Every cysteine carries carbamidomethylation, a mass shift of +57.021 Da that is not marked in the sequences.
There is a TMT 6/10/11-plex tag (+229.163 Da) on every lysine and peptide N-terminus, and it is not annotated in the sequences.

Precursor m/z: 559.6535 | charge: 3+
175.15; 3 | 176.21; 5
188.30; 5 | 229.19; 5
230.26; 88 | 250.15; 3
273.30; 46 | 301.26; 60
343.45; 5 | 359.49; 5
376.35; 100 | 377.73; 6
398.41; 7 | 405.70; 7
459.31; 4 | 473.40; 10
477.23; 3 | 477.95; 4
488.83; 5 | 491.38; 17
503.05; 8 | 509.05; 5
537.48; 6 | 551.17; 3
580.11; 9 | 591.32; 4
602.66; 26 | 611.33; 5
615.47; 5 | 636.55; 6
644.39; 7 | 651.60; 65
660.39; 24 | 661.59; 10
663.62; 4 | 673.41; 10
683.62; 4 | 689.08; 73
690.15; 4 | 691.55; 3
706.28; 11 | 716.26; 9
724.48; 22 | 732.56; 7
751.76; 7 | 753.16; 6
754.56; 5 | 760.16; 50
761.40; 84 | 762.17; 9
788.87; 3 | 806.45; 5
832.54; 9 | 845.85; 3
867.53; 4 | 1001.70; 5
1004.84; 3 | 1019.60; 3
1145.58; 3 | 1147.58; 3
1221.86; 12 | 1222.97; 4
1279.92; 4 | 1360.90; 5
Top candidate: no confident match
Measured neutral mass: 1675.939 Da

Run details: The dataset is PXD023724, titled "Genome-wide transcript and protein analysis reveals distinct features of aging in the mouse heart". The sample derives from Mus musculus. Whole hearts lysed in SDS buffer, reduced/alkylated, methanol/chloroform precipitated, Lys-C/trypsin digested, TMT 10-plex labelled, basic reversed-phase fractionated into 24 fractions, LC-MS/MS on Orbitrap Fusion. Conditions of this sample: strain: Diversity Outbred; material: heart; mixed in run: 10 mice of ages 6, 12 and 18 months, both sexes. Proteins were digested with trypsin. Recorded with CID fragmentation (instrument: Orbitrap Fusion). Fragment m/z values are accurate only to about 0.5.